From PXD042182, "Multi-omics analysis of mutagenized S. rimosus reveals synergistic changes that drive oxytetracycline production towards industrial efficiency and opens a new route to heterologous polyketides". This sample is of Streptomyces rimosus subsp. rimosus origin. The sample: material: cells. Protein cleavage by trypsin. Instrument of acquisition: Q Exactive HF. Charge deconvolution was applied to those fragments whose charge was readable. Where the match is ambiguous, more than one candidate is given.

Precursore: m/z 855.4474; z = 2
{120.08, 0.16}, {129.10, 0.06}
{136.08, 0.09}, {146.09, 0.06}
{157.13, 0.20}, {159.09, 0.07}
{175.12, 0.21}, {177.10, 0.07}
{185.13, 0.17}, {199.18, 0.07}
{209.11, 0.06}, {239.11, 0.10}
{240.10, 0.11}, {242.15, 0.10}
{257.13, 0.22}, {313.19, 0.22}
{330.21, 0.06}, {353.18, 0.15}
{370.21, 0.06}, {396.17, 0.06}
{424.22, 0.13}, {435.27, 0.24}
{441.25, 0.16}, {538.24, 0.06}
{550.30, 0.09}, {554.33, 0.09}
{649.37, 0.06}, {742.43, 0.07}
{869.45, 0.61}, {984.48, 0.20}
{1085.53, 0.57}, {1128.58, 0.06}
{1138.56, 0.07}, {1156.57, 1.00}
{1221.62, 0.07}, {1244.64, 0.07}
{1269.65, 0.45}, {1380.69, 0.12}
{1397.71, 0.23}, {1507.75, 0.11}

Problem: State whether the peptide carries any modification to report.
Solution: No, none.

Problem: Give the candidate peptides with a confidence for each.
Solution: ALQQLATDGYVDLFR, probability 99%

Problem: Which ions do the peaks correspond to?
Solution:
1156.57	y_10+
869.45	y_7+
1085.53	y_9+
1269.65	y_11+
435.27	y_3+
1397.71	y_12+
257.13	internal QQ
313.19	b_3+
175.12	y_1+
984.48	y_8+
157.13	a_2+
185.13	b_2+
441.25	b_4+
120.08	immonium F
424.22	b_4-NH3+
1380.69	y_12-NH3+
1507.75	y_13-H2O+
242.15	internal LQ
550.30	y_4+
554.33	b_5+
136.08	immonium Y
1138.56	y_10-H2O+
649.37	y_5+
370.21	internal LQQ